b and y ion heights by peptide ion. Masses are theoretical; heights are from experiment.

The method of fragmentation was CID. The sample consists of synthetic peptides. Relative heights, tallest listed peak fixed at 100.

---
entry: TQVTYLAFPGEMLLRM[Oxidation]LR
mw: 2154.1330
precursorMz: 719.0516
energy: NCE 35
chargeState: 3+
mz: [218.123, 230.114, 288.203, 296.173, 329.182, 409.257, 430.230, 435.238, 539.299, 591.340, 593.293, 616.336, 689.870, 704.424, 706.377, 725.389, 777.414, 781.931, 817.508, 863.463, 913.986, 924.483, 934.476, 948.548, 963.521, 1021.535, 1027.550, 1077.591, 1078.557, 1134.612, 1207.599, 1231.665, 1338.640]
abundance: [1, 7, 1, 1, 5, 1, 2, 1, 1, 1, 2, 6, 13, 3, 4, 4, 3, 26, 1, 26, 69, 1, 1, 1, 100, 1, 1, 1, 1, 1, 1, 1, 1]
assignment: ["y3++", "b2+", "y2+", "y4++", "b3+", "y6++", "b4+", "y3+", "y8++", "y4+", "b5+", "y10++", "y11++", "y5+", "b6+", "y12++", "b7+", "y13++", "y6+", "y14++", "y15++", "b8+", "b16++", "y7+", "y16++", "b9+", "y17++", "y8+", "b10+", "y9+", "b11+", "y10+", "b12+"]

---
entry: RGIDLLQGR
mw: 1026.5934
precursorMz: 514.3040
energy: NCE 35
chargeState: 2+
mz: [175.119, 214.130, 232.140, 237.145, 278.166, 327.214, 334.708, 351.201, 360.199, 427.248, 436.253, 442.241, 473.283, 555.325, 586.367, 668.409, 701.394, 796.468, 814.478, 853.489, 871.500]
abundance: [4, 1, 2, 1, 1, 4, 1, 1, 3, 1, 1, 86, 4, 10, 100, 16, 5, 11, 3, 7, 16]
assignment: ["y1+", "b2+", "y2+", "y4++", "b5++", "b3+", "b6++", "y6++", "y3+", "b8++", "y8++", "b4+", "y4+", "b5+", "y5+", "b6+", "y6+", "b7+", "y7+", "b8+", "y8+"]

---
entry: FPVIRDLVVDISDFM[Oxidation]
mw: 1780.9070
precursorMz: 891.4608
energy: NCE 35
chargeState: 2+
mz: [313.122, 344.197, 421.250, 428.149, 457.281, 470.784, 515.181, 520.319, 577.832, 613.382, 628.265, 634.374, 663.324, 719.866, 735.404, 743.292, 769.400, 808.938, 817.927, 841.493, 842.360, 940.561, 941.428, 1039.630, 1054.513, 1154.657, 1169.539, 1267.741, 1325.641, 1354.773, 1438.725, 1469.800, 1537.793, 1616.868]
abundance: [18, 1, 1, 7, 2, 1, 30, 1, 20, 5, 18, 3, 3, 5, 24, 41, 4, 16, 8, 20, 39, 59, 28, 100, 4, 33, 2, 69, 4, 16, 4, 22, 2, 9]
assignment: ["y2+", "b3+", "b7++", "y3+", "b4+", "b8++", "y4+", "b9++", "b10++", "b5+", "y5+", "b11++", "y11++", "y12++", "b13++", "y6+", "y13++", "b14++", "y14++", "b7+", "y7+", "b8+", "y8+", "b9+", "y9+", "b10+", "y10+", "b11+", "y11+", "b12+", "y12+", "b13+", "y13+", "b14+"]

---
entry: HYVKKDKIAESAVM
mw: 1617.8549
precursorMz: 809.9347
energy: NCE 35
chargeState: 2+
mz: [249.127, 301.130, 320.164, 400.198, 407.196, 450.259, 482.244, 528.293, 536.238, 542.319, 546.292, 606.840, 607.276, 610.339, 650.356, 656.388, 685.875, 720.360, 735.409, 741.405, 771.415, 848.455, 899.510, 963.482, 1012.594, 1083.631, 1091.577, 1212.674, 1219.672, 1318.740]
abundance: [1, 10, 2, 6, 2, 2, 3, 9, 1, 1, 3, 6, 6, 6, 5, 2, 23, 3, 100, 2, 3, 3, 2, 2, 4, 3, 6, 4, 5, 6]
assignment: ["y2+", "b2+", "y3+", "b3+", "y4+", "b7++", "y9++", "b4+", "y5+", "b9++", "y10++", "b10++", "y6+", "y11++", "b11++", "b5+", "b12++", "y7+", "b13++", "y13++", "b6+", "y8+", "b7+", "y9+", "b8+", "b9+", "y10+", "b10+", "y11+", "y12+"]

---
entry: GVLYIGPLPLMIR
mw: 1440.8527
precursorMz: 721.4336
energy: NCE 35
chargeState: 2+
mz: [270.181, 288.203, 371.736, 419.243, 420.262, 433.245, 448.773, 505.315, 532.328, 546.329, 586.847, 603.350, 629.380, 643.389, 692.923, 700.403, 742.464, 813.487, 839.517, 896.539, 1009.623, 1023.624, 1154.664, 1172.686, 1267.748, 1285.770]
abundance: [5, 4, 1, 2, 1, 18, 2, 2, 3, 61, 15, 39, 3, 10, 7, 10, 1, 2, 1, 100, 25, 2, 8, 5, 10, 1]
assignment: ["b3+", "y2+", "y6++", "y3+", "y7++", "b4+", "y8++", "y9++", "y4+", "b5+", "y10++", "b6+", "y5+", "y11++", "y12++", "b7+", "y6+", "b8+", "y7+", "y8+", "y9+", "b10+", "b11+", "y10+", "b12+", "y11+"]